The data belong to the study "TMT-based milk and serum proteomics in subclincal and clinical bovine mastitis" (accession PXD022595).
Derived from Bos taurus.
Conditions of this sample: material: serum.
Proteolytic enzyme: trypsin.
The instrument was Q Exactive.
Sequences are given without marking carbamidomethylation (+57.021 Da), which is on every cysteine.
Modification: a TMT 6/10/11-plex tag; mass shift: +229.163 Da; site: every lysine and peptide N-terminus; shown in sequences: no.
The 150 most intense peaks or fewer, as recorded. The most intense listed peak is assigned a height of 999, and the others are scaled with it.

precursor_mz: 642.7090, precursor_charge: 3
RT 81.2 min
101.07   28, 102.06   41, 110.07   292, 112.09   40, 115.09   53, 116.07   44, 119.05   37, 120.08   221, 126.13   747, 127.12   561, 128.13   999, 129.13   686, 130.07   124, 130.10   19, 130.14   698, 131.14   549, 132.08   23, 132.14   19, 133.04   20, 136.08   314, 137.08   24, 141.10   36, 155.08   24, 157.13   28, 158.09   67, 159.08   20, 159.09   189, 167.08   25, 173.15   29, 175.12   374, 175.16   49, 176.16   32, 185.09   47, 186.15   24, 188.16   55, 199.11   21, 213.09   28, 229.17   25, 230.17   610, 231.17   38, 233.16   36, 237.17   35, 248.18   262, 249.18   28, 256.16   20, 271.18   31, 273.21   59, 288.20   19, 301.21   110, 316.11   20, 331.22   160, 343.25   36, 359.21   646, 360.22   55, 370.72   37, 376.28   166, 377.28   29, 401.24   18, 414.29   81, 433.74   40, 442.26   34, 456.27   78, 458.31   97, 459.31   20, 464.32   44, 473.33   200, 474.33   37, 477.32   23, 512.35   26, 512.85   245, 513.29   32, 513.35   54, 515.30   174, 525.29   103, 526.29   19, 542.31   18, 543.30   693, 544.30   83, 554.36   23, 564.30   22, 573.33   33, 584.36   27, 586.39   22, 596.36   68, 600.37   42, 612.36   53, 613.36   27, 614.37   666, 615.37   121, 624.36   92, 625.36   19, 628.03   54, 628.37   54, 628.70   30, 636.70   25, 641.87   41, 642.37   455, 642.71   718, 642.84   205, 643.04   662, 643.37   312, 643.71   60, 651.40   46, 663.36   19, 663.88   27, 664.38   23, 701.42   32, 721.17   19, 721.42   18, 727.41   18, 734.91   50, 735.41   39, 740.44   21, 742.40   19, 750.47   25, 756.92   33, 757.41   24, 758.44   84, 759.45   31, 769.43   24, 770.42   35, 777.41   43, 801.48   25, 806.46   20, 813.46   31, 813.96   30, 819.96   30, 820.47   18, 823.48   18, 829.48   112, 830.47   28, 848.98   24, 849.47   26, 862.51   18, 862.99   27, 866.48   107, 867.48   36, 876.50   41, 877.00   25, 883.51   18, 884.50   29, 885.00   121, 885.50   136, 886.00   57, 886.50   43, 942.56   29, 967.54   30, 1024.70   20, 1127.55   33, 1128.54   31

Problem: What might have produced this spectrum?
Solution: ALWTGALTPGRDAVLR (confidence 99%)

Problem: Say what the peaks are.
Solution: y1 = 175.12, y2 = 288.20, y4 = 458.31, y5 = 573.33, y8 = 883.51, y8++ = 442.26, y13++ = 663.88, y14++ = 756.92, y15++ = 813.46, b1 = 301.21, b2 = 414.29, b3 = 600.37, b4 = 701.42, b5 = 758.44, b6 = 829.48, b7 = 942.56, b12++ = 734.91, b13++ = 770.42, b14++ = 819.96, b15++ = 876.50, y1-NH3 = 158.09, y2-NH3 = 271.18, y7-NH3 = 769.43, y8-NH3 = 866.48, y8-NH3++ = 433.74, y9-NH3 = 967.54, a1 = 273.21, a6 = 801.48, parent-H2O+++ = 636.70, parent+++ = 642.71, immonium R-NH3 = 112.09, immonium W = 159.09, whole tag = 230.17, reporter = 126.13, reporter = 127.12, reporter = 128.13, reporter = 129.13, reporter = 130.14, reporter = 131.14, reporter isotope = 132.14, whole tag isotope = 231.17, y4 isotope = 459.31, parent+++ isotope = 643.04, parent+++ 2nd isotope = 643.37, parent+++ 3rd isotope = 643.71, y13++ isotope = 664.38, b12++ isotope = 735.41, y14++ isotope = 757.41, b5 isotope = 759.45, y15++ isotope = 813.96, b14++ isotope = 820.47, b15++ isotope = 877.00

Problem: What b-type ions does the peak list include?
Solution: b1, b2, b3, b4, b5, b6, b7, b12, b13, b14 and b15.

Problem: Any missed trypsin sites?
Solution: 1, after R11.